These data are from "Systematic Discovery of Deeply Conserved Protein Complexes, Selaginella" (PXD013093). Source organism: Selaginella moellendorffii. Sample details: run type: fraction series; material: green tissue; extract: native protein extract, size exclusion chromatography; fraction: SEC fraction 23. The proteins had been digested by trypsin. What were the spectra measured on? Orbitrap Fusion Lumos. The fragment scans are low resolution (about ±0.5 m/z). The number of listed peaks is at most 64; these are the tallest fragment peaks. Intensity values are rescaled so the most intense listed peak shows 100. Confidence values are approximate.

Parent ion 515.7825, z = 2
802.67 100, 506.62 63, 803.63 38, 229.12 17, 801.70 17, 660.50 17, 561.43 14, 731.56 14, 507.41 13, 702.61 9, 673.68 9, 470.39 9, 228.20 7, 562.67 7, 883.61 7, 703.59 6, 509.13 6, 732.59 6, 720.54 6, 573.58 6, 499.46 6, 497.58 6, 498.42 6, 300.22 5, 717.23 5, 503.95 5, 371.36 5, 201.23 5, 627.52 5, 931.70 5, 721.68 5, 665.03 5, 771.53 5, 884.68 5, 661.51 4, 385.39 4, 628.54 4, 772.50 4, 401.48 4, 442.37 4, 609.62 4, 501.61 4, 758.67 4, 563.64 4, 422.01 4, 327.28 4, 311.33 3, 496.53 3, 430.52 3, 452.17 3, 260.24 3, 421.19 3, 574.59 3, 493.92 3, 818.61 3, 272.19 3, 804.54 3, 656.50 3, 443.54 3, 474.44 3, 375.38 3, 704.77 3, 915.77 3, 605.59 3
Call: VEAAVWDLK
Estimated probability: 0.99
Theoretical neutral mass: 1029.5495 Da
Matched intensity: 59%
Cleavages seen: 7 of 8
Explained peaks: [(260.24, "y(2)"), (375.38, "y(3)"), (561.43, "y(4)"), (660.50, "y(5)"), (731.56, "y(6)"), (802.67, "y(7)"), (931.70, "y(8)"), (229.12, "b(2)"), (300.22, "b(3)"), (371.36, "b(4)"), (470.39, "b(5)"), (656.50, "b(6)"), (771.53, "b(7)"), (201.23, "a(2)"), (442.37, "a(5)"), (506.62, "p-H2O(2+)"), (661.51, "y(5) 13C"), (732.59, "y(6) 13C"), (803.63, "y(7) 13C")]